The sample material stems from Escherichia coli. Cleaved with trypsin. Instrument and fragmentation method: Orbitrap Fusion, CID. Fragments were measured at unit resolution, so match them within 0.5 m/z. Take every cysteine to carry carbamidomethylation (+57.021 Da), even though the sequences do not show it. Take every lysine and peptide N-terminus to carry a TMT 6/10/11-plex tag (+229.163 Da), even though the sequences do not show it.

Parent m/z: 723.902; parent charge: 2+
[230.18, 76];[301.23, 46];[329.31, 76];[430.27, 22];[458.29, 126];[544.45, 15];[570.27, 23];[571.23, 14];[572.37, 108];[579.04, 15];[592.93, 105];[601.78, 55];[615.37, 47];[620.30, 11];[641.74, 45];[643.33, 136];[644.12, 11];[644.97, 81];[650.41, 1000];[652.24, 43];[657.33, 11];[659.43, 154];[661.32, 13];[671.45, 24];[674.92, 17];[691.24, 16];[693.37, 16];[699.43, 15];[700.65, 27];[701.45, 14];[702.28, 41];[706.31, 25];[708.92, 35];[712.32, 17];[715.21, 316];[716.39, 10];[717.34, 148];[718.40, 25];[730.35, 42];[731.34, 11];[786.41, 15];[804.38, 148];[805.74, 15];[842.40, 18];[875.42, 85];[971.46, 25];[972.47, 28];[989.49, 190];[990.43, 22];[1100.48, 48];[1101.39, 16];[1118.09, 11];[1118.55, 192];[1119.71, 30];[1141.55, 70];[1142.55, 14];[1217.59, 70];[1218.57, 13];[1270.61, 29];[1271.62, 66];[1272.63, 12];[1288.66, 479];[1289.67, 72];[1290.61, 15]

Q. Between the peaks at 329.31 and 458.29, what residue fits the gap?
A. The residue matching the gap of 128.98 is glutamate (E), residue mass 129.04.

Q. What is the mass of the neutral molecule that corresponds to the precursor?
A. 1445.789 Da, the result of (m/z minus 1.00728) times 2.

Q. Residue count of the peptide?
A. Number of residues: 9.

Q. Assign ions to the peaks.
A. 301.23 = a_1, 329.31 = b_1, 430.27 = a_2, 458.29 = b_2, 572.37 = b_3, 592.93 = b_7 2+, 615.37 = a_4, 620.30 = y_3, 643.33 = b_4, 650.41 = b_8 2+, 702.28 = a_5, 715.21 = precursor-H2O 2+, 717.34 = y_4, 718.40 = y_4 13C, 730.35 = b_5, 731.34 = b_5 13C, 804.38 = y_5, 875.42 = y_6, 971.46 = y_7-H2O, 972.47 = y_7-NH3, 989.49 = y_7, 990.43 = y_7 13C, 1100.48 = y_8-H2O, 1101.39 = y_8-H2O 13C, 1118.55 = y_8, 1119.71 = y_8 13C, 1271.62 = a_8

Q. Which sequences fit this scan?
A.
1. VENASPKDE (prob. 99%)